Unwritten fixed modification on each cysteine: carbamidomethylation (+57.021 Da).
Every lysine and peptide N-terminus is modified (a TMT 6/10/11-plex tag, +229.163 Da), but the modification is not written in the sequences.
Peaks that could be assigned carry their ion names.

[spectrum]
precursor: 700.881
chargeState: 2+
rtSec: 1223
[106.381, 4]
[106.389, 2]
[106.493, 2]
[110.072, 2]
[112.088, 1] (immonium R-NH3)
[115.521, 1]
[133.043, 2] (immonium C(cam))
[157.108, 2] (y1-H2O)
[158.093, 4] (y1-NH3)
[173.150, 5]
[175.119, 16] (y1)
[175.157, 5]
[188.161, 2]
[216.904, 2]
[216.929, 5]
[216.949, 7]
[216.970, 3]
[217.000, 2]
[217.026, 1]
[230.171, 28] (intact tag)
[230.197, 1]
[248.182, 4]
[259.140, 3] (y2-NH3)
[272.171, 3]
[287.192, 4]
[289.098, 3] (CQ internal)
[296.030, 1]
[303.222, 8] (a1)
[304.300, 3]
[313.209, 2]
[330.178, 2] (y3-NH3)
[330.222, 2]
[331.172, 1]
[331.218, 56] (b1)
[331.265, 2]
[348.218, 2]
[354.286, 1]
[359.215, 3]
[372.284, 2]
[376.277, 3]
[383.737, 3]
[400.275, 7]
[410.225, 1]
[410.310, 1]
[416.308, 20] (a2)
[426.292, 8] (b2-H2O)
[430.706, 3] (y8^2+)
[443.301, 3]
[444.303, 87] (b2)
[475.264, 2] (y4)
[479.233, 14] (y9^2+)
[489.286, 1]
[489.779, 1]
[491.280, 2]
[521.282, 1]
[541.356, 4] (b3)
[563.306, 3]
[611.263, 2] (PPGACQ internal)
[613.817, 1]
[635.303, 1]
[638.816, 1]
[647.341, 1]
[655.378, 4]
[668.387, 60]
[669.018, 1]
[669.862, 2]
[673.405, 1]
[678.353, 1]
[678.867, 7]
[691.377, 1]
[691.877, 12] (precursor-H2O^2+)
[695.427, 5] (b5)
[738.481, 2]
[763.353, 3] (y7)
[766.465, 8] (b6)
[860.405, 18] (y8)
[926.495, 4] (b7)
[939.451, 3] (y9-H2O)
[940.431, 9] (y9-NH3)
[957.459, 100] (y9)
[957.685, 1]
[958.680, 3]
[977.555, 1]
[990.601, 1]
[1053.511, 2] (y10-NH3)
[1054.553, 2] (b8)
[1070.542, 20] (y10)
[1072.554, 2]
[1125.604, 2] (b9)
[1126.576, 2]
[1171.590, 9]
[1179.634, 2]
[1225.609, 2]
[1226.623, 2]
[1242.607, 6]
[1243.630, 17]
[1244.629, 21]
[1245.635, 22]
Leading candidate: TLPPGACQATR
Confidence in the match: near certain, 99%
Molecular formula: C56[13C]4H102N17[15N]O18S; Explained intensity: 62%; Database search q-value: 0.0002; From protein: WAP four-disulfide core domain protein 1 (Wfdc1, O70280); Protein positions: 64-74; Taxon: Rattus norvegicus; Neutral mass: 1399.747 Da; Order not fixed by the main ion series: none

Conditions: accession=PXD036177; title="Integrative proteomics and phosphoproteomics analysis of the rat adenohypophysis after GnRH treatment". Sample organism: Rattus norvegicus. Sample conditions: material: adenohypophysis; multiplexed conditions: negative control and GnRH (gonadorelin) treated. The proteins were cleaved with trypsin. Instrument: Q Exactive HF (fragmentation by HCD).